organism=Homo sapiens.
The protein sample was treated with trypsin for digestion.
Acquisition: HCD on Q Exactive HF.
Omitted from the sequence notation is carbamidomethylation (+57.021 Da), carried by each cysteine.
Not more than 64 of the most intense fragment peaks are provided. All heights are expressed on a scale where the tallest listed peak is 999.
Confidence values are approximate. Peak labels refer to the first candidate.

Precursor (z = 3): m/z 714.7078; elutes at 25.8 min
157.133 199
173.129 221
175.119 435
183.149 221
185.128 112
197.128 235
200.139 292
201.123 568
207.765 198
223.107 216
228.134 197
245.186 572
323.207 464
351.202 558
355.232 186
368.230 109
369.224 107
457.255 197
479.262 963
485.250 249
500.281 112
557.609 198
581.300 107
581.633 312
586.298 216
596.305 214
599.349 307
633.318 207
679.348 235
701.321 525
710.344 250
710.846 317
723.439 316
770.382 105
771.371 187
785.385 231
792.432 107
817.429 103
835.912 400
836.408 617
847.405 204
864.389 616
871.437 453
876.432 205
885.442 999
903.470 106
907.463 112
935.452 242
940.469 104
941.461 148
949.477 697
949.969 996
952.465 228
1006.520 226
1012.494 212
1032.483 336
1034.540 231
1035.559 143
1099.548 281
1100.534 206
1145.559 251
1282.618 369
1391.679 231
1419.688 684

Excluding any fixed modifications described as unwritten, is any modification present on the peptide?
None.

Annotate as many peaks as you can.
245.186: y2, 723.439: y7, 201.123: b2, 485.250: b4, 586.298: b5, 701.321: b6, 864.389: b7, 1032.483: b9, 1145.559: b10, 1282.618: b11, 1419.688: b12, 710.344: b12++, 835.912: b15++, 885.442: b16++, 949.477: b17++, 355.232: y3-H2O, 876.432: b16-H2O++, 940.469: b17-H2O++, 173.129: a2, 457.255: a4, 1391.679: a12, 351.202: internal PPGV, 479.262: internal PPGVQ, 710.846: b12++ isotope, 836.408: b15++ isotope

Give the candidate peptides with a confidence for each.
LSFHTDYPALHHPPGVQLL (prob. 99%)

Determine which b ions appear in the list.
b2, b4, b5, b6, b7, b9, b10, b11, b12, b15, b16 and b17.

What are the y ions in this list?
y2 and y7.